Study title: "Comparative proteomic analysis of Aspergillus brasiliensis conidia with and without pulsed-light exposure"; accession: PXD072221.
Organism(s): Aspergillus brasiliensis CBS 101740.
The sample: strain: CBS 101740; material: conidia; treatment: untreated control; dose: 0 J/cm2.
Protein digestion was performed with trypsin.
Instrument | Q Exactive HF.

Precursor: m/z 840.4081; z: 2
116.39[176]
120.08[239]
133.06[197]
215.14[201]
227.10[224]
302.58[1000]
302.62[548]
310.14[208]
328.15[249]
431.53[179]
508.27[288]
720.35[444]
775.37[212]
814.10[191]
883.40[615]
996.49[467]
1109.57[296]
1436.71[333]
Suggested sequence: DQPETILYPDFWR
Match confidence: 99%
Competing matches: none found
Mods: none
Share of listed intensity explained: 55%
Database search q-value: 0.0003
Organism: Aspergillus brasiliensis
Ion assignments:
  120.08 immonium F
  215.14 internal TI
  227.10 internal PE
  328.15 internal PET
  508.27 y3
  720.35 y5
  883.40 y6
  996.49 y7
  1109.57 y8
  1436.71 y11